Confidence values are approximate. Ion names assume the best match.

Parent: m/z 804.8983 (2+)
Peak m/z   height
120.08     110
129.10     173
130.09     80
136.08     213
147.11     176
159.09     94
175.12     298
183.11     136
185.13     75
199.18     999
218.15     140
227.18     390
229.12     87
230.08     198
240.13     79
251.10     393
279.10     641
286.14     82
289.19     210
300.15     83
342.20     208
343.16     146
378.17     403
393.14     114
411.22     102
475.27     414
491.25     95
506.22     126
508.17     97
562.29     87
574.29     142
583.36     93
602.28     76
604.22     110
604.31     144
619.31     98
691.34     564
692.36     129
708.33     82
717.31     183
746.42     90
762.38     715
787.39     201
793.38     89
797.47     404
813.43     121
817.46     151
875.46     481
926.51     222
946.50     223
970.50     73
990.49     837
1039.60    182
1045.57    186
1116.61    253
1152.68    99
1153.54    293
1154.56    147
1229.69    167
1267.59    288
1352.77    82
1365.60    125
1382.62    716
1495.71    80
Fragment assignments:
147.11 → y1
218.15 → y2
289.19 → y3
475.27 → y4
604.31 → y5
691.34 → y6
762.38 → y7
875.46 → y8
990.49 → y9
1267.59 → y11
1382.62 → y12
1495.71 → y13
227.18 → b2
342.20 → b3
619.31 → b5
129.10 → y1-H2O
130.09 → y1-NH3
1365.60 → y12-NH3
602.28 → b5-NH3
717.31 → b6-NH3
199.18 → a2
185.13 → internal-LA
229.12 → internal-LD
230.08 → internal-DN
251.10 → internal-YD-CO
279.10 → internal-YD
300.15 → internal-DLA
343.16 → internal-LDN
393.14 → internal-DNY
506.22 → internal-LDNY
508.17 → internal-DNYD
136.08 → Imm-Y
159.09 → Imm-W
Match: ILDNYDLASEWAAK
P(correct): 99%
Modified residues: none
Molecular formula: C73H109N17O24
Theoretical neutral mass: 1607.7831 Da
Intensity explained: 66%
Neutral mass: 1607.782 Da
Residues the ladder does not order: N4-Y5

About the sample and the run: Sample source (organism): Homo sapiens. Experimental condition: run type: fraction series; strain: Hep3B; material: cells; health: hepatocellular carcinoma; method: Q Exactive, data-dependent LC-MS/MS; fraction: fraction 8. Spectra were acquired by HCD fragmentation.